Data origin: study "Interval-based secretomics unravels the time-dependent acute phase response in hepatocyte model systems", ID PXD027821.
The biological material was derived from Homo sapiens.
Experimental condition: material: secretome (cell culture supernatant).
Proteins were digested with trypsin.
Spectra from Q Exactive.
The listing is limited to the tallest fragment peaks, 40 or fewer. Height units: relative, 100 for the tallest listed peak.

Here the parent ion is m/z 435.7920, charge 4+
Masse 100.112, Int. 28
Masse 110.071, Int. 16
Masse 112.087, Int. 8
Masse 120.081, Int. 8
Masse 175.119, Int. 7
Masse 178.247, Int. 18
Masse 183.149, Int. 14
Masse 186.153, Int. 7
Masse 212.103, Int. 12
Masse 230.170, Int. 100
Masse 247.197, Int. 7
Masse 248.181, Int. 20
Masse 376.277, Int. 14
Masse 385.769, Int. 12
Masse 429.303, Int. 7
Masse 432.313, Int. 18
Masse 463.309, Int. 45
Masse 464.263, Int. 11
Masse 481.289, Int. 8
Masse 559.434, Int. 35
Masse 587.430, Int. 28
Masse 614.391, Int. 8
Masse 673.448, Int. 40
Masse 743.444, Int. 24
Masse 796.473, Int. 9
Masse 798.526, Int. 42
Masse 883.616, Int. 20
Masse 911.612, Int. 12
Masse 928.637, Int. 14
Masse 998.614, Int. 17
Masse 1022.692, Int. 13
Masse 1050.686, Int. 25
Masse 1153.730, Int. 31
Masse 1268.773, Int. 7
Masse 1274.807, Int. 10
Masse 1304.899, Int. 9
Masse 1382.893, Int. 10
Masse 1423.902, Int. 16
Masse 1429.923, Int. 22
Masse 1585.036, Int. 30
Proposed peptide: [TMT6plex]-K[TMT6plex]PNLRPISK[TMT6plex]
Certainty: very high, 99%
Mods: a TMT 6/10/11-plex tag on the N-terminus, a TMT 6/10/11-plex tag on K1 and a TMT 6/10/11-plex tag on K9
Monoisotopic mass: 1739.1390 Da
Error: -0.1 ppm
Share of listed intensity explained: 52%
From protein: SH3 and PX domain-containing protein 2B (SH3PXD2B, A1X283)
Protein positions: 609-617
Fragment matches:
376.277,y1 +K[TMT6plex]
463.309,y2 +S
673.448,y4 +PI
1153.730,y8
587.430,b1 +[TMT6plex]-K[TMT6plex]
798.526,b3 +PN
911.612,b4 +L
1050.686,b5-NH3
559.434,a1
883.616,a4
481.289,internal-PNLR
112.087,Imm-R-NH3
230.170,cleaved tag